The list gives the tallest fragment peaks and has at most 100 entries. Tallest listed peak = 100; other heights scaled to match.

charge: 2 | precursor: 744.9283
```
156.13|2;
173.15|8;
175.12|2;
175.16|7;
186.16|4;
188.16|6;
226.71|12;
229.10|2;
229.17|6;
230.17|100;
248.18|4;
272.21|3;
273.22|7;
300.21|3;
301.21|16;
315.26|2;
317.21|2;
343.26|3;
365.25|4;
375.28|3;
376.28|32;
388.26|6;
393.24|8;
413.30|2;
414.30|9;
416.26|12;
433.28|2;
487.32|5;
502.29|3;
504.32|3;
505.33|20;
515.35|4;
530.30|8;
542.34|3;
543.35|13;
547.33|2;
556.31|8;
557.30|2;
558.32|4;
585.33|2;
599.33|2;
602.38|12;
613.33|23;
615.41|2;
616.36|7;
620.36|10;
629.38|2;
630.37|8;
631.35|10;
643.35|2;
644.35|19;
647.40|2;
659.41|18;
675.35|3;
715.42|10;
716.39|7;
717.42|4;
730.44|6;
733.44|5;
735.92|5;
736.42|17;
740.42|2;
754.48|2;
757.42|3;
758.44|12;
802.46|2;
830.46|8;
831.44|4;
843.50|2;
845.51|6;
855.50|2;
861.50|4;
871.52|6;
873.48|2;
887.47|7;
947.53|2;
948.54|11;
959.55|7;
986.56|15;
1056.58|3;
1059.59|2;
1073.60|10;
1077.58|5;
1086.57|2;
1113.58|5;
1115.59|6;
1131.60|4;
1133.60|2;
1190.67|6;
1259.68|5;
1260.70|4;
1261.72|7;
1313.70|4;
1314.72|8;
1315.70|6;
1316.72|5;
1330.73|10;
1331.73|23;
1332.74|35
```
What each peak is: 376.28 y_1 +K(tmt); 505.33 y_2 +E; 602.38 y_3 +P; 659.41 y_4 +G; 845.51 y_6 +VS; 959.55 y_7 +N; 1073.60 y_8 +N; 416.26 b_1 +(tmt)-W; 530.30 b_2 +N; 644.35 b_3 +N; 830.46 b_5 +VS; 887.47 b_6 +G; 1113.58 b_8 +PE; 487.32 y_2-H2O; 1056.58 y_8-NH3; 388.26 a_1; 616.36 a_3; 802.46 a_5; 735.92 precursor-H2O^2+; 736.42 precursor-NH3^2+; 230.17 whole tag
Putative peptide: (tmt)-WNNVSGPEK(tmt)
Reliability: 99%
Molecular formula: C61[13C]8H107N15[15N]2O19
Theoretical neutral mass: 1487.8138 Da
Error: +18.9 ppm
Measured neutral mass: 1487.842 Da

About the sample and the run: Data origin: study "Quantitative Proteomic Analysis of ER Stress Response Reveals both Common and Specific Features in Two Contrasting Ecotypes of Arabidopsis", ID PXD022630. Species: Arabidopsis thaliana. Conditions of this sample: material: whole seedlings. enzyme=trypsin. The spectra come from Q Exactive, and fragmentation was by HCD.